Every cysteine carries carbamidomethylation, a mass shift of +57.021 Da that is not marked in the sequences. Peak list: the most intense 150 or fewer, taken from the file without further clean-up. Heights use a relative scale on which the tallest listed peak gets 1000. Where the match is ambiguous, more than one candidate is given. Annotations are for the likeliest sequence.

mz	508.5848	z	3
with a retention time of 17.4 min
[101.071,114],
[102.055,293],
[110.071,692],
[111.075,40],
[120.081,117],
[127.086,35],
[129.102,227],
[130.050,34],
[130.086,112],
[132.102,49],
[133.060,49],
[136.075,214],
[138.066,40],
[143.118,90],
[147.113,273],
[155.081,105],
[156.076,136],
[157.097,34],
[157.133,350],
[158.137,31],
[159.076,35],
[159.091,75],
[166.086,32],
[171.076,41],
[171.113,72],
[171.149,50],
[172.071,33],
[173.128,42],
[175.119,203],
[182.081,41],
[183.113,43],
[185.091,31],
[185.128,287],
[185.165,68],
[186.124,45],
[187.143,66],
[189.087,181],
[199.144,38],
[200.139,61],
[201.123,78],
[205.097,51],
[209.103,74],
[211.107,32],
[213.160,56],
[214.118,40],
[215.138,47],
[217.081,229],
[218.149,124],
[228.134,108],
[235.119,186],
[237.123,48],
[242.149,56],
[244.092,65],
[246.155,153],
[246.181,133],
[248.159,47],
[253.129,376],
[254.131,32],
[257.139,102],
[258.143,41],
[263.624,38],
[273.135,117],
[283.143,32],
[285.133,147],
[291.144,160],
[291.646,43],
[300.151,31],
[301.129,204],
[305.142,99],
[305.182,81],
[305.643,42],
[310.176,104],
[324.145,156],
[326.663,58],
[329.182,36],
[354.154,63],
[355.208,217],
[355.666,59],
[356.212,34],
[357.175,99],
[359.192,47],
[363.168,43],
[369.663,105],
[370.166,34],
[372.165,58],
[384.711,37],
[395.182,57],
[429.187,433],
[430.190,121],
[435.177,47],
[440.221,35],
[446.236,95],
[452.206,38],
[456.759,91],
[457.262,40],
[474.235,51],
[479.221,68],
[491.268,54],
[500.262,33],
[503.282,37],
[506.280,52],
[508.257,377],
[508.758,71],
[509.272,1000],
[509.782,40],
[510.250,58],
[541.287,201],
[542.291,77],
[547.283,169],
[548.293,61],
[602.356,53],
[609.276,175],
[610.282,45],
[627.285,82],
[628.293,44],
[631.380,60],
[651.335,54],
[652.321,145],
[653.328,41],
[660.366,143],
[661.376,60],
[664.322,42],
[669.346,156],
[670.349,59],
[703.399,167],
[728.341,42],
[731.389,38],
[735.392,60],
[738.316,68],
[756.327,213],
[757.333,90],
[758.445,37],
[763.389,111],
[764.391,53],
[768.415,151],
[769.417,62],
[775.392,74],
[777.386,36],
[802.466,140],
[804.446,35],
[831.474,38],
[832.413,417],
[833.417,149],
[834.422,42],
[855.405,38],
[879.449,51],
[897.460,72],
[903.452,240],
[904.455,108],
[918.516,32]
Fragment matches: 147.113 (y1 +K), 218.149 (y2 +A), 355.208 (y3 +H), 541.287 (y4 +W), 669.346 (y5 +Q), 768.415 (y6 +V), 384.711 (y6²⁺), 897.460 (y7 +E), 301.129 (b2 +HY), 372.165 (b3 +A), 429.187 (b4 +G), 263.624 (b5²⁺ +P), 627.285 (b6 +T), 756.327 (b7 +E), 855.405 (b8 +V), 129.102 (y1-H2O), 130.086 (y1-NH3), 200.139 (y2-H2O), 201.123 (y2-NH3), 652.321 (y5-NH3), 326.663 (y5-NH3²⁺), 879.449 (y7-H2O), 354.154 (b3-H2O), 609.276 (b6-H2O), 305.142 (b6-H2O²⁺), 738.316 (b7-H2O), 369.663 (b7-H2O²⁺), 273.135 (a2), 357.175 (int EVQ), 395.182 (int WHA), 452.206 (int QWH), 101.071 (imm. Q), 102.055 (imm. E), 110.071 (imm. H), 136.075 (imm. Y), 159.091 (imm. W), 111.075 (imm. H+i), 305.643 (b6-H2O²⁺+i), 356.212 (y3+i), 370.166 (b7-H2O²⁺+i), 430.190 (b4+i), 542.291 (y4+i), 610.282 (b6-H2O+i), 628.293 (b6+i), 653.328 (y5-NH3+i), 670.349 (y5+i), 757.333 (b7+i), 769.417 (y6+i)
Best candidate: HYAGPTEVQWHAK (99%)
Formula: C70H98N20O19
Calculated monoisotopic mass: 1522.7317 Da
Precursor error: +0.6 ppm
Explained intensity: 38%
Cleavages seen: 11 of 12
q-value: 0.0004
Neutral mass: 1522.733 Da
Peptide ends: one end was not made by the enzyme

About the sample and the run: The sample material stems from Arabidopsis thaliana. Conditions of this sample: material: anthers; time: flower stage 12-15; genotype: QQS overexpression (35S:QQS-GFP); extract: anti-GFP immunoprecipitation. Proteolysis was carried out with trypsin. Note that the data were acquired on LTQ with HCD fragmentation.